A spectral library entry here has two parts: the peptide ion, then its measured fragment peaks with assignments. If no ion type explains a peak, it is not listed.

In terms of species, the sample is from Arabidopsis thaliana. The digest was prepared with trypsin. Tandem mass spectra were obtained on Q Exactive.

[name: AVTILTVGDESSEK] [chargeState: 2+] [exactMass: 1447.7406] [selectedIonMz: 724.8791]
#Ion m/z,abundance,ion
385.245,12,b4
450.225,9,y4
498.329,7,b5
523.758,5,y10-H2O^2
579.264,12,y5
581.369,4,b6-H2O
694.299,6,y6
751.316,61,y7
850.382,43,y8
951.430,96,y9
1046.497,15,y10-H2O
1064.514,100,y10
1177.599,25,y11
1278.640,29,y12
//
How sure: near certain, 99%